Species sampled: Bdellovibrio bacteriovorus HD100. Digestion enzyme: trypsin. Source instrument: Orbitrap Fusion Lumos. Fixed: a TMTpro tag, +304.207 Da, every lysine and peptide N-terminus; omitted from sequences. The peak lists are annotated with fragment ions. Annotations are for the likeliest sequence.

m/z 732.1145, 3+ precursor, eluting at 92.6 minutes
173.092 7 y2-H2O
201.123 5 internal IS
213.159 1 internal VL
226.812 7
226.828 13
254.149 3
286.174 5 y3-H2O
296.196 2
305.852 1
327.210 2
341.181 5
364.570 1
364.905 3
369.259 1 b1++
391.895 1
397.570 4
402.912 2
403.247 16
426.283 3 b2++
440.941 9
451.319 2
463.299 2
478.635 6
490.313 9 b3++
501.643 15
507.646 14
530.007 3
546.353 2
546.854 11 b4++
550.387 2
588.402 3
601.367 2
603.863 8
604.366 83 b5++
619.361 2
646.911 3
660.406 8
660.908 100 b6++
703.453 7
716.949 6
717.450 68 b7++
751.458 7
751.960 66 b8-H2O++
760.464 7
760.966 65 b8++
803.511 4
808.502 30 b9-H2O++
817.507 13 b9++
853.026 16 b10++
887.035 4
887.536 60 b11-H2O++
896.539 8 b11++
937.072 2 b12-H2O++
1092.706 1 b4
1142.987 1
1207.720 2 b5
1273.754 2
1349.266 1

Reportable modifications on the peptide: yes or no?
Negative.

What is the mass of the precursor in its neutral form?
Neutral mass: 2193.322 Da; formula: (m/z − 1.00728) × 3.

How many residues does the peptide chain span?
15 amino acid residues.

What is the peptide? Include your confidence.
{"KNQLDLISLASVLAT": "almost certain"}

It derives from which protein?
ATP-dependent 6-phosphofructokinase (pfkA, Q6MI00), residues 315 to 329.